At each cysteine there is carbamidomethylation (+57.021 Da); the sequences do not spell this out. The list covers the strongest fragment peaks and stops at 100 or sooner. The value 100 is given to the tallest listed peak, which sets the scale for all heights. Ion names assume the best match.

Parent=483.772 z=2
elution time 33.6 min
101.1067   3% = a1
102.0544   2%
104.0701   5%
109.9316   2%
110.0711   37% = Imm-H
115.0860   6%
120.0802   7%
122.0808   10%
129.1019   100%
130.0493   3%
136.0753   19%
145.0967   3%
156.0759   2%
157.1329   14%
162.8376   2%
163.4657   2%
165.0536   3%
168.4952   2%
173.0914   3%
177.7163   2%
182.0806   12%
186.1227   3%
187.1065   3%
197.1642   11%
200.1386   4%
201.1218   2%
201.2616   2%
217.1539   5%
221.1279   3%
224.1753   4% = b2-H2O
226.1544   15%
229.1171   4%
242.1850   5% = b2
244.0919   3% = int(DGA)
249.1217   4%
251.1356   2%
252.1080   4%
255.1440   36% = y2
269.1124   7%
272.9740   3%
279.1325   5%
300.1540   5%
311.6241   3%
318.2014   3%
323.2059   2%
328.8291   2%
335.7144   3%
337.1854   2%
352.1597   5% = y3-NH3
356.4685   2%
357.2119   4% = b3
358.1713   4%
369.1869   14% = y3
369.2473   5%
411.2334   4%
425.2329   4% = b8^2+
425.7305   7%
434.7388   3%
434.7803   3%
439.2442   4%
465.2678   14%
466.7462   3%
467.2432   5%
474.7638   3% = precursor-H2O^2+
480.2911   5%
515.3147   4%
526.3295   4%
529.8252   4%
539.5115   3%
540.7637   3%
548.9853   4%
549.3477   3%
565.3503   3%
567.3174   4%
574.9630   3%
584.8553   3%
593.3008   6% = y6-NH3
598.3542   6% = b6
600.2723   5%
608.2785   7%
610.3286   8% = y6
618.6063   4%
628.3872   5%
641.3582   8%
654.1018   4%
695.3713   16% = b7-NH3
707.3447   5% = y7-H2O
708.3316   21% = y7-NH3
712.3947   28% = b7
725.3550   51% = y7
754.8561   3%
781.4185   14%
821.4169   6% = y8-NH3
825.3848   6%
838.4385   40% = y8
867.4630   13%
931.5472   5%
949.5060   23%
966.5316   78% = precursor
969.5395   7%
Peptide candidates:
#1 KLDGAINHV [almost certain, 99%]
Formula: C42H71N13O13 | Explained intensity: 43% | Backbone bonds with an ion: 6 of 8 | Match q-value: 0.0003 | Protein: ATP-dependent RNA helicase DHX58 (DHX58, Q96C10) | Order taken from the database: G4-I6

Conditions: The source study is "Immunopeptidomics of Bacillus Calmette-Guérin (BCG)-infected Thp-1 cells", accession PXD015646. The sample: organism: Homo sapiens infected with Mycobacterium bovis BCG; strain: THP-1; material: macrophage-like cells (PMA-differentiated); treatment: infection with BCG-GFP; extract: HLA class I-bound peptides (W6/32 immunoprecipitation); fraction: pooled odd HPLC fractions. No protease was added before measurement. Instrument | Orbitrap Fusion Lumos.